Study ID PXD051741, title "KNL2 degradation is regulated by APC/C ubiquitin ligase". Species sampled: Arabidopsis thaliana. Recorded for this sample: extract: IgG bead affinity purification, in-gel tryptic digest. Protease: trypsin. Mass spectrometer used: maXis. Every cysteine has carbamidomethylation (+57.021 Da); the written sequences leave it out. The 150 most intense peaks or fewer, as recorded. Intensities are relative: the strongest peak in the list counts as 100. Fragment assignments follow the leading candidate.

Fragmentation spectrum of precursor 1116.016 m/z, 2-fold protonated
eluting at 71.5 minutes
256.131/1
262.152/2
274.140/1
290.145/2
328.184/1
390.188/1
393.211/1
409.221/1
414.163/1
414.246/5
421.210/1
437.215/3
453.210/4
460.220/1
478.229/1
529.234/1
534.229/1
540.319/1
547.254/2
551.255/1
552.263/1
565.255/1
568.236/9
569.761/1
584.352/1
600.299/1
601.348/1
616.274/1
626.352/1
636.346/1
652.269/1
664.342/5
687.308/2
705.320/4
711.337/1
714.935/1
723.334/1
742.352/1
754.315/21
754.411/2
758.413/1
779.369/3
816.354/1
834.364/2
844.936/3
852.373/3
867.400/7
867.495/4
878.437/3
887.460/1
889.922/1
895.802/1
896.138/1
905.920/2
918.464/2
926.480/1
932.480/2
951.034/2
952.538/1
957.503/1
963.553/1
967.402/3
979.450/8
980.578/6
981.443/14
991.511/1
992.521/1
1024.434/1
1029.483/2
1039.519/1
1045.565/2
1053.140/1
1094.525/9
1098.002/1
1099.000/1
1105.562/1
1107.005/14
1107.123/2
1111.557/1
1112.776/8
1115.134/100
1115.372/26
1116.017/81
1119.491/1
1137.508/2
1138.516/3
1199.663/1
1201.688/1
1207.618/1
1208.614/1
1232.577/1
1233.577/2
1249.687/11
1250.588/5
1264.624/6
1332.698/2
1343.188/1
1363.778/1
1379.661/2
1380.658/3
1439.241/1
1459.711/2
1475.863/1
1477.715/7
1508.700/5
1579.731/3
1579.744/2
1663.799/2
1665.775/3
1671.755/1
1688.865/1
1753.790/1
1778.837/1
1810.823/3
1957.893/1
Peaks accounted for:
256.131,b3-H2O+
274.140,b3+
290.145,y2+
393.211,a4+
421.210,b4+
453.210,y3+
460.220,b5-H2O+
478.229,b5+
547.254,b6-H2O+
565.255,b6+
568.236,y4+
705.320,b8-H2O+
723.334,b8+
754.315,y5+
834.364,b9-H2O+
852.373,b9+
867.400,y6+
905.920,y16++
967.402,b10+
979.450,y17++
981.443,y7+
1094.525,y8+
1107.005,parent-H2O++
1116.017,parent++
1119.491,b12-H2O+
1137.508,b12+
1207.618,y9+
1232.577,b13-H2O+
1250.588,b13+
1264.624,y10+
1379.661,y11+
1380.658,y11+ isotope
1459.711,b15-H2O+
1477.715,b15+
1508.700,y12+
1579.744,y13+
1663.799,b16+
1753.790,y15+
1778.837,b17+
1810.823,y16+
1957.893,y17+
Peptide: SSVFGSSAEDGLLNIWDYDR
Estimated probability: 99%
Next best: none found
Chemical formula: C98H143N25O35; Calculated mass: 2230.0178 Da; Source protein: WD-40 repeat-containing protein MSI4 (MSI4, O22607); Observed mass: 2230.017 Da